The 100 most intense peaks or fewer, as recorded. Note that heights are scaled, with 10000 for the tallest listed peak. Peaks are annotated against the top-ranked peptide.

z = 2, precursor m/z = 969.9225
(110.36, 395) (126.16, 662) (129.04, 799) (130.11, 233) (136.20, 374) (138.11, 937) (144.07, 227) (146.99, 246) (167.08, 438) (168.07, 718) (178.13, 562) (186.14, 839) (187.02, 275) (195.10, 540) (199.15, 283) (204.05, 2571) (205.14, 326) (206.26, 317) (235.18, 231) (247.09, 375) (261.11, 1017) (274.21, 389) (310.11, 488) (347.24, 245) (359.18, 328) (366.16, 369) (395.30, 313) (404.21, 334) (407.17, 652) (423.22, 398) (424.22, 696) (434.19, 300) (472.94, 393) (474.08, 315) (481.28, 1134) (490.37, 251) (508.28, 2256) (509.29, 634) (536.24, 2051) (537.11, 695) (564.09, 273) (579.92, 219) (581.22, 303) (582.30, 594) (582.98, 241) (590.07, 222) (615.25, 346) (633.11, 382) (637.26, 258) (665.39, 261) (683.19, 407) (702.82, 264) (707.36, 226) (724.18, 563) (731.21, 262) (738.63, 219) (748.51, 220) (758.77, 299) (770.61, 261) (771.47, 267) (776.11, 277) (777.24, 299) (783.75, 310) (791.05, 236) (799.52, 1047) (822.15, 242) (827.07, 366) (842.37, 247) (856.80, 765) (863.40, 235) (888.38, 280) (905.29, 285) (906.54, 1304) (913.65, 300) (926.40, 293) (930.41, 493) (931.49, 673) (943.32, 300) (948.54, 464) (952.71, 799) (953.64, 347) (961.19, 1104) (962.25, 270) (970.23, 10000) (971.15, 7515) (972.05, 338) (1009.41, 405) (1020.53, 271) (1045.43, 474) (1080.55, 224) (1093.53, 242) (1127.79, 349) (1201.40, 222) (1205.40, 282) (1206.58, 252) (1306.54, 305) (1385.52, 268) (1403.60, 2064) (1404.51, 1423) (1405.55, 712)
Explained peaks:
mz,ion
129.04,y1-H2O
136.20,imm(Y)
146.99,y1
186.14,y2-H2O
199.15,a2
204.05,y2
261.11,y3
407.17,y4-NH3
424.22,y4
481.28,y5
508.28,a5
536.24,b5
537.11,b5 M+1
582.30,y6
615.25,b6-H2O
683.19,y7
799.52,y15 2+
856.80,y16 2+
930.41,y9
961.19,prec-H2O 2+
1009.41,b9
1045.43,y10
1205.40,y11
1206.58,y11 M+1
1306.54,y12
1385.52,y13-H2O
1403.60,y13
1404.51,y13 M+1
Top candidate: LLDGHPTC(+57.02)DC(+57.02)STTGYGGK
Estimated probability: 99%
PTMs: carbamidomethylation on C8 and carbamidomethylation on C10; Chemical formula: C79H123N23O30S2; Monoisotopic mass: 1937.8248 Da; Precursor error: +2.9 ppm; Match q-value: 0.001; Protein: Neurexin-3 (NRXN3, Q9Y4C0); Protein positions: 215-232; Taxon: Homo sapiens

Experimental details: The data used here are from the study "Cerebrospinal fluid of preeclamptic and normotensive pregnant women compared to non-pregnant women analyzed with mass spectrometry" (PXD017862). Derived from Homo sapiens. Recorded for this sample: material: cerebrospinal fluid; clinical group: non-pregnant. Protein digestion was performed with trypsin. Instrument used: Orbitrap Fusion Lumos. Fragmentation used: HCD. Fragment masses are of low resolution, good to about 0.5 m/z.